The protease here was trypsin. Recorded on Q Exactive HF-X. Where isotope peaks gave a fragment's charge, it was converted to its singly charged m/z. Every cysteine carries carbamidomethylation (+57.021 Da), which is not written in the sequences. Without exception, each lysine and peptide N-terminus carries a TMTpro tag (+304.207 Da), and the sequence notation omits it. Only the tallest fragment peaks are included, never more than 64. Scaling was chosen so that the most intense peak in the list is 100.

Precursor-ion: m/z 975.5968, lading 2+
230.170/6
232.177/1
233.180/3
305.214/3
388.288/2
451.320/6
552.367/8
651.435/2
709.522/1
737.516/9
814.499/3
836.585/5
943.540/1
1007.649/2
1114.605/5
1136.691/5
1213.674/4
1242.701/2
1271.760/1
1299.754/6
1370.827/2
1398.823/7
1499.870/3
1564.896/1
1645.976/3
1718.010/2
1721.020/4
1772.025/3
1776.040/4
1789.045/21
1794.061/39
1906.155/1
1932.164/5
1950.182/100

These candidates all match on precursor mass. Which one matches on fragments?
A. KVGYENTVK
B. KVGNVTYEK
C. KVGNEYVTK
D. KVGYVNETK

C - KVGNEYVTK. How many b and y ions match? 8 for A, 9 for B, 14 for C and 8 for D.

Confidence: 0.99
Identified fragments: 305.214 -> intact tag, 451.320 -> y1, 552.367 -> y2, 651.435 -> y3, 709.522 -> a1, 737.516 -> b1, 814.499 -> y4, 836.585 -> b2, 943.540 -> y5, 1007.649 -> b4, 1114.605 -> y7, 1136.691 -> b5, 1213.674 -> y8, 1271.760 -> a6, 1299.754 -> b6, 1370.827 -> a7, 1398.823 -> b7, 1499.870 -> b8, 1950.182 -> precursor